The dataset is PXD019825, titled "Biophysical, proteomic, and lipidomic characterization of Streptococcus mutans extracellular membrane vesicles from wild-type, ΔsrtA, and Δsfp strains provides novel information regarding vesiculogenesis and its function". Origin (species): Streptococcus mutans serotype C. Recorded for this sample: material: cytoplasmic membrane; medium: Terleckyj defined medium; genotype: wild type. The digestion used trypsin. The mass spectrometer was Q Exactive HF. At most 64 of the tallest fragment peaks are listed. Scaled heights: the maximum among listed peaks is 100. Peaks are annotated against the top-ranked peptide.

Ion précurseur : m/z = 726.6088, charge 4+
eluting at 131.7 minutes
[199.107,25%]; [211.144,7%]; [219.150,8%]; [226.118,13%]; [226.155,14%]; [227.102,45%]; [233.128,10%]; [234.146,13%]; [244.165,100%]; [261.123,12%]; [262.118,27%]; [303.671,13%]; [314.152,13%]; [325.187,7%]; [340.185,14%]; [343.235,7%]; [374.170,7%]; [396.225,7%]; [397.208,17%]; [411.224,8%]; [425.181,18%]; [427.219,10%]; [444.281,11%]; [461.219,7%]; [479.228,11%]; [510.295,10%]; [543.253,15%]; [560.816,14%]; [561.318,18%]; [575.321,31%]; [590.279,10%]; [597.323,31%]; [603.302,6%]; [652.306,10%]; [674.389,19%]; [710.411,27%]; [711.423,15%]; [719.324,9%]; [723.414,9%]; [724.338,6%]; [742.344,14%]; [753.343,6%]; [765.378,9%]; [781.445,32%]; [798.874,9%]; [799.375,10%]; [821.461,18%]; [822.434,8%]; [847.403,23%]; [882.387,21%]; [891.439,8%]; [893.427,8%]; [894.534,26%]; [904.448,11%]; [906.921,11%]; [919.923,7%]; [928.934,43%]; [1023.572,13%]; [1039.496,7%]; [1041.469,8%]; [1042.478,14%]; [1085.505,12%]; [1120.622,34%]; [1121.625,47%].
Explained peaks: no ion series assigned
Match: not identified
Neutral mass: 2902.406 Da